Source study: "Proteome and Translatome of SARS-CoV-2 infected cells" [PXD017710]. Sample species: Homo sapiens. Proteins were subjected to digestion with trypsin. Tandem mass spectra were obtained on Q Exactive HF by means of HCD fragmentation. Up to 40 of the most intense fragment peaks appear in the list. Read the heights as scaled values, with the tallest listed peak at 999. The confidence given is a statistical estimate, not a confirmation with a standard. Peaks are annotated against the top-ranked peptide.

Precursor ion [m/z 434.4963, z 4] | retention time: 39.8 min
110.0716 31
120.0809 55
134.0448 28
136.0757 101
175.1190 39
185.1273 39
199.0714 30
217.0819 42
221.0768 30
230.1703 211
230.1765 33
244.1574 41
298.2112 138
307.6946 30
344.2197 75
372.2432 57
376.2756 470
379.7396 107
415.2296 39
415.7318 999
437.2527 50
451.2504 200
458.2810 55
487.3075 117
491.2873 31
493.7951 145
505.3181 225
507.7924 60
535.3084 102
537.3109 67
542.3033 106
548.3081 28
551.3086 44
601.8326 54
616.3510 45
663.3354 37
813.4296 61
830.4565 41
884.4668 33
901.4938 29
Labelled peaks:
m/z 185.1273: internal AI
m/z 199.0714: internal TD-H2O
m/z 217.0819: internal TD
m/z 230.1703: whole tag
m/z 244.1574: y2-H2O++
m/z 307.6946: b3++
m/z 376.2756: y1+
m/z 415.7318: b5++
m/z 451.2504: b6++
m/z 458.2810: b2+
m/z 487.3075: y2-H2O+
m/z 505.3181: y2+
m/z 507.7924: b7++
m/z 542.3033: b8-H2O++
m/z 551.3086: b8++
m/z 616.3510: y3-H2O+
m/z 813.4296: b5-NH3+
m/z 830.4565: b5+
m/z 884.4668: b6-NH3+
m/z 901.4938: b6+
Best candidate: [TMT6plex]-IDRTDAISEEK[TMT6plex] - secure
Mods: a TMT 6/10/11-plex tag on the N-terminus and a TMT 6/10/11-plex tag on K11
Formula: C68[13C]8H129N17[15N]2O26
Calculated monoisotopic mass: 1733.9565 Da
Error: -0.2 ppm
Intensity explained: 70%
Bond coverage: 8 of 10
Protein match: Small COPII coat GTPase SAR1A (SAR1A, Q9NR31)
Position in protein: 136-146
Organism: Homo sapiens
Observed mass: 1733.956 Da
Order taken from the database: I1-D2, T4-D5